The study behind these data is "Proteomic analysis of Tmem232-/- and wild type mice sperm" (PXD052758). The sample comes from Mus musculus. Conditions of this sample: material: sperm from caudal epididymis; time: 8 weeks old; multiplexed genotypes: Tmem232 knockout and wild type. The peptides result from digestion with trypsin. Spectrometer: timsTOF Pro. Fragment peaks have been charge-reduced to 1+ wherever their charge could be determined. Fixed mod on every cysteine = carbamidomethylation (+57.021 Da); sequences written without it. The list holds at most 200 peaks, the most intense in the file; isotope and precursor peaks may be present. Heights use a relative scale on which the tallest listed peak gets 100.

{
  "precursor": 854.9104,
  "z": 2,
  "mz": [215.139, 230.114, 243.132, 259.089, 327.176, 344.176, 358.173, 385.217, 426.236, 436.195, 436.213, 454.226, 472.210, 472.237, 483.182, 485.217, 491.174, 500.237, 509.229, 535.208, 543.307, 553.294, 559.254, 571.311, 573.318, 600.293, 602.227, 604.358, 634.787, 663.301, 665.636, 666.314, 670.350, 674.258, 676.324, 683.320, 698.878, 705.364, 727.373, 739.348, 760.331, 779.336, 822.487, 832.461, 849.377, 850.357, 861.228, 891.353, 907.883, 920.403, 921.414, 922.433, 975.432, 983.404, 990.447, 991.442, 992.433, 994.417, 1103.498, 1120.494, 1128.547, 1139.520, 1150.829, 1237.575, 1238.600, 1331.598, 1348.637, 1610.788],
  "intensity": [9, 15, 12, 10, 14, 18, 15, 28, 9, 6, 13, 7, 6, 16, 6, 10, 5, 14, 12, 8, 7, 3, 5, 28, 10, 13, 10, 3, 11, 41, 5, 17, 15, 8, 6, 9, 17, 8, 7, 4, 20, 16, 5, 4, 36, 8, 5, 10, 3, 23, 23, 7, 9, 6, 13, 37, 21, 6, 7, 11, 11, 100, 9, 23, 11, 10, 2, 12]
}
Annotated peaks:
* 215.139 = a2
* 243.132 = b2
* 344.176 = b3
* 385.217 = y3
* 454.226 = b4-18
* 472.237 = b4
* 500.237 = y4
* 543.307 = a5
* 553.294 = b5-18
* 571.311 = b5
* 663.301 = y5
* 683.320 = y12^2
* 849.377 = y7
* 920.403 = y8
* 921.414 = y8 13C
* 991.442 = y9
* 1120.494 = y10-18
* 1237.575 = y11
Suggested sequence: EITQVFAAADYN(deam)HTK 95%
Monoisotopic mass: 1707.8104 Da
Matched intensity: 38%
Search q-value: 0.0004
Source protein: EF-hand domain-containing family member C2 (Efhc2, Q9D485)
Protein positions: 561-575
Residues whose order the peaks leave open: E1-I2, A9-D10, H13-K15